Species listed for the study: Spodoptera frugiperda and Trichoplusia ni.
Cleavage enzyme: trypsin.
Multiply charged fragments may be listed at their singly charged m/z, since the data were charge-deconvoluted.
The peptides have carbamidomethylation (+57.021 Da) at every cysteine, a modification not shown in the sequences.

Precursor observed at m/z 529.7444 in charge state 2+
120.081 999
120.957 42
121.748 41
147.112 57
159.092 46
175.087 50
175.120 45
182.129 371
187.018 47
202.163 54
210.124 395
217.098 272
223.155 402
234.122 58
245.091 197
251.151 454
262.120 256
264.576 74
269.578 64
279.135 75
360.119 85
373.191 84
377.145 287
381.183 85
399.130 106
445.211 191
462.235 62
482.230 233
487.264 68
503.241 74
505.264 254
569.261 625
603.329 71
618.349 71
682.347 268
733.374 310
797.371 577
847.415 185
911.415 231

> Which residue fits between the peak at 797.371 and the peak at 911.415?
The gap equals 114.044 and corresponds to asparagine (N), which has a residue mass of 114.043.

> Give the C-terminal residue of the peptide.
It is lysine (K).

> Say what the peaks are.
- y1, 147.112
- y3, 381.183
- y4, 482.230
- y5, 569.261
- y6, 682.347
- y7, 797.371
- y8, 911.415
- b2, 262.120
- b3, 377.145
- y5-CH4SO, 505.264
- y6-CH4SO, 618.349
- y7-CH4SO, 733.374
- y8-CH4SO, 847.415
- b2-NH3, 245.091
- b3-NH3, 360.119
- a2, 234.122
- immonium F, 120.081

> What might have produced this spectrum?
  FNDLSTM[+15.9949]SK [near certain]

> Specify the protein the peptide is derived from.
Nucleolar GTP-binding protein 2 (LOC113501444, A0A7E5WCK4, Trichoplusia ni), residues 162 to 170.

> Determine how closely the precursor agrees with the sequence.
The mass error is -0.7 ppm, as the calculated m/z is 529.7448.

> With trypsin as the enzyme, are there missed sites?
The peptide contains none.

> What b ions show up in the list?
b2 and b3.